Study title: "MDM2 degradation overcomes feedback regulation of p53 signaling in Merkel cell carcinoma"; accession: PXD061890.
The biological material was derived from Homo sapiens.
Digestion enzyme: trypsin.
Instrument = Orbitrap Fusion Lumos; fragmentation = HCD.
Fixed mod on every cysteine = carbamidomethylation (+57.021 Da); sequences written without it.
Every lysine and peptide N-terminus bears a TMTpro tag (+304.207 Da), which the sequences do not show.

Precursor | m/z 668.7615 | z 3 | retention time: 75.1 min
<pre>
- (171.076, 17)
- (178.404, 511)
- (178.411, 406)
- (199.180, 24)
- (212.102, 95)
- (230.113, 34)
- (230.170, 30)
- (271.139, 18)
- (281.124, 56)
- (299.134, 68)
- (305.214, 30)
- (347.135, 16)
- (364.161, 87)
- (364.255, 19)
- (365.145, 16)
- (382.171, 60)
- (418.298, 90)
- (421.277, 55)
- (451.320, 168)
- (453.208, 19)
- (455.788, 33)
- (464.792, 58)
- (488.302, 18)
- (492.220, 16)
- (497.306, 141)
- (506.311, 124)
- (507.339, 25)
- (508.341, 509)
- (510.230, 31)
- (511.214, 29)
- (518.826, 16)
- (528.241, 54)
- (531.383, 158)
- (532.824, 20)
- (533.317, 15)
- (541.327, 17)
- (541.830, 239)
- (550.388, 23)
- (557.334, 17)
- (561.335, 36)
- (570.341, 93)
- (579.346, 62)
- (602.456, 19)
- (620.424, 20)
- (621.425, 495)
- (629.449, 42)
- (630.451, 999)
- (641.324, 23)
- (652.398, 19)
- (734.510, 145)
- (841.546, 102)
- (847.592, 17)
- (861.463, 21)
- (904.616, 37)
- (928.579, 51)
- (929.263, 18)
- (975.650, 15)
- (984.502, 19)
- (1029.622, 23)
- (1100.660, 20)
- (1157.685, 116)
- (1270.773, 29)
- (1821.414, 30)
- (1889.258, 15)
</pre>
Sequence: IIVPNSTAGLIIGK
Confidence: toss-up
Alternative assignments: LIVPNSTAGLIIGK - toss-up
Observed mass: 2003.263 Da
Peak identities for the leading candidate: internal PN 212.102 | internal TAG 230.113 | internal PNS-H2O 281.124 | internal PNS 299.134 | whole tag 305.214 | b1 418.298 | y1 451.320 | y2 508.341 | internal PNSTAG 528.241 | b2 531.383 | a3 602.456 | y3 621.425 | b3 630.451 | y4 734.510 | b5 841.546 | y5 847.592 | y6 904.616 | b6 928.579 | y7 975.650 | b7 1029.622 | b8 1100.660 | b9 1157.685 | b10 1270.773